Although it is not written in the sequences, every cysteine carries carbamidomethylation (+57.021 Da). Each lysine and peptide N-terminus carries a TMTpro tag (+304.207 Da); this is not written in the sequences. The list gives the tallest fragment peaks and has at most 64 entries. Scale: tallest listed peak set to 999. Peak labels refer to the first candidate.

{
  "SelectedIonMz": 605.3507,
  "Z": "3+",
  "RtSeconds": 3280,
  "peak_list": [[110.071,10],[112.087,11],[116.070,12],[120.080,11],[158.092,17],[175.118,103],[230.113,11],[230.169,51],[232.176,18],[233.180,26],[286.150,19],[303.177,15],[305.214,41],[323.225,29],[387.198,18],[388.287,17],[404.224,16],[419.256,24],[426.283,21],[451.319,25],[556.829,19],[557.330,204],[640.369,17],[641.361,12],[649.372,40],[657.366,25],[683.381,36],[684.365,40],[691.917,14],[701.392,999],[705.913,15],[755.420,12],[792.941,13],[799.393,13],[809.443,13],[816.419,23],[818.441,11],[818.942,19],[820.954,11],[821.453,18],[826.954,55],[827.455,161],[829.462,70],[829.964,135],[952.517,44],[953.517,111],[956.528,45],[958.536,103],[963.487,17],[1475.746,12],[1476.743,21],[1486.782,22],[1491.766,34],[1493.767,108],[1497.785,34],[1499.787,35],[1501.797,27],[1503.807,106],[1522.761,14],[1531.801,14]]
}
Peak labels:
175.12 y_1
303.18 y_2
404.22 y_3
701.39 y_6
816.42 y_7
963.49 y_8
419.26 b_1
426.28 b_2++
557.33 b_4++
649.37 b_6++
705.91 b_7++
158.09 y_1-NH3
286.15 y_2-NH3
387.20 y_3-NH3
683.38 y_6-H2O
684.37 y_6-NH3
799.39 y_7-NH3
640.37 b_6-H2O++
230.11 int(TQ)
112.09 Imm-R-NH3
120.08 Imm-F
305.21 cleaved tag
Sequences that fit:
- NKFDPSLTQR, secure
Molecular formula: C68[13C]14H134N18[15N]4O23
Precursor error: -2.2 ppm
Bond coverage: 8 of 9
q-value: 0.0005
Source protein: Alpha-2-antiplasmin (SERPINF2, P08697)
Location: 243-252
Protein's organism: Homo sapiens
Neutral mass: 1813.030 Da
Residues the ladder does not order: P5-S6

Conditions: The sample derives from Homo sapiens. The enzyme used for digestion was trypsin. Mass spectrometer Orbitrap Exploris 480, fragmentation HCD.